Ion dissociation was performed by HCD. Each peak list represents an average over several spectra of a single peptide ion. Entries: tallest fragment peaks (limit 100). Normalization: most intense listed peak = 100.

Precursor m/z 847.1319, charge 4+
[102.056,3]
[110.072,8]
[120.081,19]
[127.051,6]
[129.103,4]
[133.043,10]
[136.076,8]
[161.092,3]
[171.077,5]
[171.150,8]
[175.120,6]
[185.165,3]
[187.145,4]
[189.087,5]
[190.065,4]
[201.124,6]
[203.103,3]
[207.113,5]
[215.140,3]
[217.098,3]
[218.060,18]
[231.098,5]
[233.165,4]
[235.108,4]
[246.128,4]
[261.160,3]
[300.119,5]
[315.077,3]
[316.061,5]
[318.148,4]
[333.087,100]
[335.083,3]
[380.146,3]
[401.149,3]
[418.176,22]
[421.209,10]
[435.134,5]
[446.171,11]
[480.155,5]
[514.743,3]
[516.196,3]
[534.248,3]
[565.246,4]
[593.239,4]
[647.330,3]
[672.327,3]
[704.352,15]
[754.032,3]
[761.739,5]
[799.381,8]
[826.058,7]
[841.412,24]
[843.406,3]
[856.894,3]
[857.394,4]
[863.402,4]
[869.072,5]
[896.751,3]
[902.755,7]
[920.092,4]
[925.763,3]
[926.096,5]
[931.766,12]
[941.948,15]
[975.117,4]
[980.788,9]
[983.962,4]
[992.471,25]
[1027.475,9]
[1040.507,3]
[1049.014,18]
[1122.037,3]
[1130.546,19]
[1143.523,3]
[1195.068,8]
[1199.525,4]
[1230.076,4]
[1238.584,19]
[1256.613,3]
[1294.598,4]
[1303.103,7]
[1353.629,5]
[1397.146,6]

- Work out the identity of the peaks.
  - y1 +R, 175.120
- y4 +NMN, 534.248
- y5 +L, 647.330
- y6 +G, 704.352
- y7 +H, 841.412
- y7^2, 421.209
- y9 +AD, 1027.475
- y11 +GD, 1199.525
- y14^2 +REI, 799.381
- y15^2 +D, 856.894
- y17^2 +GL, 941.948
- y18^2 +T, 992.471
- y19^2 +L, 1049.014
- y20^2 +Y, 1130.546
- y20^3, 754.032
- y21^2 +E, 1195.068
- y22^2 +S, 1238.584
- y22^3, 826.058
- y23^2 +E, 1303.103
- y23^3, 869.072
- y24^2 +T, 1353.629
- y24^3, 902.755
- y25^2 +S, 1397.146
- y25^3, 931.766
- y26^3 +F, 980.788
- b2 +C(cam)G, 218.060
- b3 +D, 333.087
- b4 +I, 446.171
- b5 +F, 593.239
- y12-H2O, 1294.598
- y18-NH3^2, 983.962
- y19-NH3^2, 1040.507
- y20-NH3^2, 1122.037
- y22-NH3^2, 1230.076
- b3-H2O, 315.077
- a1, 133.043
- a2, 190.065
- a4, 418.176
- a5, 565.246
- internal-ST-CO, 161.092
- internal-ST-H2O, 171.077
- internal-LT-CO, 187.145
- internal-ST, 189.087
- internal-TE-CO, 203.103
- internal-FS-CO, 207.113
- internal-LT, 215.140
- internal-FS-H2O, 217.098
- internal-TE, 231.098
- internal-IF-CO, 233.165
- internal-FS, 235.108
- internal-IF, 261.160
- internal-SEY, 380.146
- Imm-E, 102.056
- Imm-H, 110.072
- Imm-F, 120.081
- Imm-Y, 136.076
- y15^2 M+1, 857.394

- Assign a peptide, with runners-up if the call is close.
  1) C(cam)GDIFSTESEYLTGLDREIGDADHGLNMNR [secure]

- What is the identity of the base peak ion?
  The ion b3 accounts for m/z 333.087: the first 3 residues (CGD), charge 1+.

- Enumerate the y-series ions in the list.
  y1, y4, y5, y6, y7, y9, y11, y14, y15, y17, y18, y19, y20, y21, y22, y23, y24, y25 and y26.

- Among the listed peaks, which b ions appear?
  b2, b3, b4 and b5.

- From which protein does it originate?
  PEP-dependent dihydroxyacetone kinase, ADP-binding subunit DhaL (dhaL, P76014), residues 15 to 44.